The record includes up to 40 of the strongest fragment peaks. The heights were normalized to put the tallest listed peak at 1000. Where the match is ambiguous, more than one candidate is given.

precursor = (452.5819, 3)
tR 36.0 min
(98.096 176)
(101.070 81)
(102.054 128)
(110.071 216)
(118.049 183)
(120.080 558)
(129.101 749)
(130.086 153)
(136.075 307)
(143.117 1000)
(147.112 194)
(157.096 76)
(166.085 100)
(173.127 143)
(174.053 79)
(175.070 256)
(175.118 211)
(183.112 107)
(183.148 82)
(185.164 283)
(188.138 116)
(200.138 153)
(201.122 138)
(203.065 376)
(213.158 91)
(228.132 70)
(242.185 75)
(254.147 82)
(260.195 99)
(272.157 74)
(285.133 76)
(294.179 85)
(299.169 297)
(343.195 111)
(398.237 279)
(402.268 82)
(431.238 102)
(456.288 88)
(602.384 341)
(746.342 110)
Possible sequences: {"(+57.02)-IQVLVEADHFK": 0.75, "something unlisted": 0.25}
Fragment ions:
* 143.117 = a1
* 129.101 = y1-H2O
* 120.080 = immonium F
* 299.169 = b2
* 398.237 = b3
* 110.071 = immonium H
* 147.112 = y1
* 130.086 = y1-NH3
* 102.054 = immonium E
* 746.342 = y6
* 431.238 = y3
* 294.179 = y2
* 101.070 = immonium Q

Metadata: Proteolysis was carried out with trypsin. Fragmentation mode: HCD.